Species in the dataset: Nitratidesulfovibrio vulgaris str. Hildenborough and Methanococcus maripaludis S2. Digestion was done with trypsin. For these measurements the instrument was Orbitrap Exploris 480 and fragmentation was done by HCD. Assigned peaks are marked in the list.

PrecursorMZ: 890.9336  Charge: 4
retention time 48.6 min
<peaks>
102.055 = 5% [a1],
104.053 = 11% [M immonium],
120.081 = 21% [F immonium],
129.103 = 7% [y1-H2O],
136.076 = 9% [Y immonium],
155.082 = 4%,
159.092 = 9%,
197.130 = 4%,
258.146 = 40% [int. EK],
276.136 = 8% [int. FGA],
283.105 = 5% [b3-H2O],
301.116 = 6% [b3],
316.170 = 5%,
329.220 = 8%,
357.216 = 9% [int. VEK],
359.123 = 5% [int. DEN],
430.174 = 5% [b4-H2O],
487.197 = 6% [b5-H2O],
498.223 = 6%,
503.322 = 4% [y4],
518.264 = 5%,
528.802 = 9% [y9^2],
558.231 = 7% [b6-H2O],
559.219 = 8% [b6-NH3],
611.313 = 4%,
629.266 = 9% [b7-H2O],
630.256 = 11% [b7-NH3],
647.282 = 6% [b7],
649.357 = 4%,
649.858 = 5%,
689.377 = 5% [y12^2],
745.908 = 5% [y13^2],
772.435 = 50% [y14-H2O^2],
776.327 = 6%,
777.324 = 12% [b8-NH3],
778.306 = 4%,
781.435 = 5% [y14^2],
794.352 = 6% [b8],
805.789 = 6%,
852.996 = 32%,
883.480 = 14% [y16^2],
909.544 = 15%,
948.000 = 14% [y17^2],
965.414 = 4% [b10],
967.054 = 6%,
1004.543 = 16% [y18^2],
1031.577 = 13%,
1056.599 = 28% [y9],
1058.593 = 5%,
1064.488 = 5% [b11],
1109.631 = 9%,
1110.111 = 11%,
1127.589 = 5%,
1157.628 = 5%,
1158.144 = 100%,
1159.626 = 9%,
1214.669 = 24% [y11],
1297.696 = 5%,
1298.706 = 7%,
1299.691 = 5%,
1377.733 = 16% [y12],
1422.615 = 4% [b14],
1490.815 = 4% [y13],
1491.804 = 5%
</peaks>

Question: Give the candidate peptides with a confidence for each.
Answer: EGNFGAAFGNVDENMLEGFALYGTPEEVVEKVK
Chance of being right: 0.99